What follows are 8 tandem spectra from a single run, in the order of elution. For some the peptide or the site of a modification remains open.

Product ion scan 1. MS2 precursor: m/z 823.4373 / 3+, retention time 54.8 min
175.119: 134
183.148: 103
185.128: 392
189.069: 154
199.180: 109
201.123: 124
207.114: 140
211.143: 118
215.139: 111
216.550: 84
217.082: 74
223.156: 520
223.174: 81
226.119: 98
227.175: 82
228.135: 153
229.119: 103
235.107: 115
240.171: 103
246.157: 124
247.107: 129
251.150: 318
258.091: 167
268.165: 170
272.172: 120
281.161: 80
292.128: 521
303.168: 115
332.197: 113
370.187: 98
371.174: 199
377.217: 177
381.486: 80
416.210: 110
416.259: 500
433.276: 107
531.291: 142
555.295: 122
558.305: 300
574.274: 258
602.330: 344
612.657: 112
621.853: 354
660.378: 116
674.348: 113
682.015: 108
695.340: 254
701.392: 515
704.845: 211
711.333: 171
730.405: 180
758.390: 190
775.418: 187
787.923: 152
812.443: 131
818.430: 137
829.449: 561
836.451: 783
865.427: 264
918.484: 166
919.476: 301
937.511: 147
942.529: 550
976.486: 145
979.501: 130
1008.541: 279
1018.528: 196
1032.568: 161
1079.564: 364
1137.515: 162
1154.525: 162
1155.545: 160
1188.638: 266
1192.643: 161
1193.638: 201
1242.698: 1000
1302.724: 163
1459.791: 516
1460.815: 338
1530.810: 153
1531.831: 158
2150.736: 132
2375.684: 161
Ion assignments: y1 = 175.119; y2 = 246.157; b2 = 292.128; y4 = 416.259; y5 = 531.291; y6 = 602.330; y7 = 701.392; y8 = 829.449; y9 = 942.529
Peptide: QYSTKLETSDIGTVIQVADGIAR with an M+3 precursor (0.80) or Q[+0.9840]YSTKLETSDIGTVIQVADGIAR with an M+2 precursor (0.10)
From protein: ATP synthase subunit alpha (atpA, B0MFM7)

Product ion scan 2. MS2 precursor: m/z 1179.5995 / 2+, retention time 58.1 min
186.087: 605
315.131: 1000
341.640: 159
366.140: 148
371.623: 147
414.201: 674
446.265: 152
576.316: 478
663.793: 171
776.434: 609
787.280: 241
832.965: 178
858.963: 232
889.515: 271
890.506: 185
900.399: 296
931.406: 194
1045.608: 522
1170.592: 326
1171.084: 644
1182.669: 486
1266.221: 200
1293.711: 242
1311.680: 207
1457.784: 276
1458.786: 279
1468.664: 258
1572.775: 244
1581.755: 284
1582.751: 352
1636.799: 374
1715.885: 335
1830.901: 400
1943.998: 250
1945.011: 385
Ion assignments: b2 = 186.087; b3 = 315.131; b4 = 414.201; y5 = 576.316; y7 = 776.434; y8 = 889.515; b8 = 900.399; y10 = 1045.608; precursor-NH3^2+ = 1170.592; precursor-NH3^2+ 13C = 1171.084; y11 = 1182.669; y12-NH3 = 1293.711; y13 = 1457.784; y13 13C = 1458.786; b13 = 1468.664; b14 = 1581.755; b14 13C = 1582.751; y15 = 1715.885; y16 = 1830.901; y17 = 1943.998; y17 13C = 1945.011
Peptide: NAEVIDEEFQHGVISLGC[+57.0215]LVK with an M+1 precursor (0.99)
PTMs: carbamidomethylation on C18
Explained intensity: 76%
From protein: Transcription elongation factor GreA (greA, B0M9C3)
Residues the ladder does not order: N1-A2, F9-Q10, G12-V13, S15-L16, G17-K21

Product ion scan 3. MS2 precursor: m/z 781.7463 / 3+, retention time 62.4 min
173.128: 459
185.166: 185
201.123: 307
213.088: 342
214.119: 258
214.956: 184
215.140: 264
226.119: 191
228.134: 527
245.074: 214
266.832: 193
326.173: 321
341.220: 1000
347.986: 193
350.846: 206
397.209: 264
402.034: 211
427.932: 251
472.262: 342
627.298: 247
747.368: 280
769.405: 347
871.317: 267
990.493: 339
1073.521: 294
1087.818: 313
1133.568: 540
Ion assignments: b3 = 228.134; internal-PDL = 326.173; b4 = 341.220; internal-PDLA = 397.209; b5 = 472.262; y10 = 1133.568
Peptide: GAVLMPDLAIIDPQFTM[+15.9949]TAPPK with an M+1 precursor (0.55) or something unlisted (0.45)

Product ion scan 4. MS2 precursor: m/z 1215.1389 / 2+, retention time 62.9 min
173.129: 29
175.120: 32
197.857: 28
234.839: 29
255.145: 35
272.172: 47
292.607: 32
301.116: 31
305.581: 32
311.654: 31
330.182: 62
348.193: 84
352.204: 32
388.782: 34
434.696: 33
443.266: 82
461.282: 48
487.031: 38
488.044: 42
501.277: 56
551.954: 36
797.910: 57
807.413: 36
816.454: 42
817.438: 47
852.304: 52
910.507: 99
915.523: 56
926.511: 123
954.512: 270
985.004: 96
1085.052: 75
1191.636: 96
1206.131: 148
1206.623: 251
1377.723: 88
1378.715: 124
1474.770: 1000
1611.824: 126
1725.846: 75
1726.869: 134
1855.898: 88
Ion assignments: y1 = 175.120; y2-NH3 = 255.145; y2 = 272.172; b3-H2O = 330.182; b3 = 348.193; b4-H2O = 443.266; b4 = 461.282; y5 = 501.277; b13-H2O^2+ = 797.910; y8 = 816.454; b7 = 817.438; y9 = 915.523; a8 = 926.511; b8 = 954.512; y11 = 1191.636; precursor-NH3^2+ = 1206.131; precursor-NH3^2+ 13C = 1206.623; y12 = 1377.723; y12 13C = 1378.715; y13 = 1474.770; y14 = 1611.824; y15 = 1725.846
Peptide: FISLLENHPWFEVTTLAASPR with an M+1 precursor (0.55) or FISLLEN[+0.9840]HPWFEVTTLAASPR (0.45)
From protein: Aspartate-semialdehyde dehydrogenase (asd, B0MCE7)

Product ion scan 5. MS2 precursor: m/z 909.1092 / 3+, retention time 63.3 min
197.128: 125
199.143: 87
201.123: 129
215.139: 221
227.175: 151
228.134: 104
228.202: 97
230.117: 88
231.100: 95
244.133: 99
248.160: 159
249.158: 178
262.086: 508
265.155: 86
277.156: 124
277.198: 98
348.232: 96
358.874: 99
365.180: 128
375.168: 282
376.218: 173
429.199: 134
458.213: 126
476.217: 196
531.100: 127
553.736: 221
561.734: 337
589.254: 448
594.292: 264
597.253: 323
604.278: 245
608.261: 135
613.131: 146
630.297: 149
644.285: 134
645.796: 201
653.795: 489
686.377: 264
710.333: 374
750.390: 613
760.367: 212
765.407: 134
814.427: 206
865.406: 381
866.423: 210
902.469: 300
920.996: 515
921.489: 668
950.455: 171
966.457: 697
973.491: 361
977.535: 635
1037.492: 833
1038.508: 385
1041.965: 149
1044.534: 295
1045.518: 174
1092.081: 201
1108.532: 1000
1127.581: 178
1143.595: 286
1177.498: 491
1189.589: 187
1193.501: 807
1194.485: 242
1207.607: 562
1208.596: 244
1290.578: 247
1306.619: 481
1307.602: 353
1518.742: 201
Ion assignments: b3 = 230.117; y10^2+ = 589.254; y11^2+ = 645.796; b15-H2O^2+ = 765.407; y17^2+ = 973.491; y10 = 1177.498; y11 = 1290.578
Peptide: ASADSEFAEVISKVLYPADDHM[+15.9949]QGK with an M+1 precursor (0.35) or something unlisted (0.65)

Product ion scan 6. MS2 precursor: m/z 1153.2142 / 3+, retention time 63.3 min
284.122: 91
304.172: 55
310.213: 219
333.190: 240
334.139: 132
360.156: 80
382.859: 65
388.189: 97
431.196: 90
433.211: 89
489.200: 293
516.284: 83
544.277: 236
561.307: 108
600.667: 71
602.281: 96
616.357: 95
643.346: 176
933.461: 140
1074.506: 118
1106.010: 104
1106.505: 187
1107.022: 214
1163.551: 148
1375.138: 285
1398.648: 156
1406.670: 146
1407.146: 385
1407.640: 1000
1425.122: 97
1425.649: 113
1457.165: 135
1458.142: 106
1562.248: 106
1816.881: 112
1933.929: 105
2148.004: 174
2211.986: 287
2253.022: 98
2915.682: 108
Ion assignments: internal-PIV = 310.213; y3 = 333.190; b3 = 334.139; internal-PDF = 360.156; b4 = 431.196; internal-PDFE = 489.200; a5 = 516.284; b5 = 544.277; y5 = 561.307; internal-PDFEI = 602.281; b6 = 643.346; y9 = 933.461; y19-CH4SO^2+ = 1074.506; y19^2+ = 1106.505; y24-CH4SO^2+ = 1375.138; y24-NH3^2+ = 1398.648; y24^2+ = 1407.146; y13-CH4SO = 1407.640; y19-CH4SO = 2148.004; y19 = 2211.986
Peptide: FGEPIVPDFEIPYHTEIM[+15.9949]EN[+0.9840]FSGIDLDSAR with an M+2 precursor (0.85) or FGEPIVPDFEIPYHTEIM[+15.9949]ENFSGIDLDSAR with an M+3 precursor (0.05)
PTMs: oxidation on M18 and deamidation on N20
Explained intensity: 68%
From protein: Serine--tRNA ligase (serS, B0MH54)
Residues the ladder does not order: F1-E3, P7-I11, P12-F21, S22-D25, L26-D27, S28-R30

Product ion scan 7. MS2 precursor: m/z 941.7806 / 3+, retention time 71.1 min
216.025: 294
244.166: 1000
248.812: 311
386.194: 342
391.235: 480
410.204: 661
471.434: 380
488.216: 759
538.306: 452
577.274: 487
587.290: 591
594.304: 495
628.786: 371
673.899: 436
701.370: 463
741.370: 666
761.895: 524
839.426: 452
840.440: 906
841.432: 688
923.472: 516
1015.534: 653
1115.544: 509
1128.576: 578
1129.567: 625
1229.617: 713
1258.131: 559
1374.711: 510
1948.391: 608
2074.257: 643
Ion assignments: y2 = 244.166; y3 = 391.235; y4 = 538.306; b6-NH3 = 577.274; b6 = 594.304; b7 = 741.370; b8 = 840.440; b9-H2O = 923.472; y9 = 1128.576; y10 = 1229.617
Peptide: VGHSNVFVTEAC[+57.0215]EYTNSFLEFFPK with an M+1 precursor (0.90)
PTMs: carbamidomethylation on C12
Explained intensity: 38%
From protein: UDP-N-acetylmuramate--L-alanine ligase (murC, B0MG61)
Residues the ladder does not order: V1-V6, T9-Y14, N16-E20, P23-K24

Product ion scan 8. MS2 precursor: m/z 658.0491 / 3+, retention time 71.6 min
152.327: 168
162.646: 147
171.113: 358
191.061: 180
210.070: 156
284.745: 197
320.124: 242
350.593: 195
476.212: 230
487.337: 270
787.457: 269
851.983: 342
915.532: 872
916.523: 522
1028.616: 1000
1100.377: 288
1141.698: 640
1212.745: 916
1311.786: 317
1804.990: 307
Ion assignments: b2 = 171.113; internal-DGF = 320.124; y4 = 487.337; y8 = 915.532; y9 = 1028.616; y10 = 1141.698; y11 = 1212.745
Peptide: IGVDGFAVAIIEEGIALRK with an M+1 precursor (0.90)
PTMs: none
Explained intensity: 56%
From protein: Alanine racemase (alr, B0MCI5)
Residues the ladder does not order: I1-G2, V3-V8, E12-I15, A16-K19

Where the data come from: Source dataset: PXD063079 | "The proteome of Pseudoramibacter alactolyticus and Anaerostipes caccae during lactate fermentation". Species in the dataset: Anaerostipes caccae and Pseudoramibacter alactolyticus. Digestion enzyme: trypsin. Fragmentation by HCD; spectra measured on Q Exactive.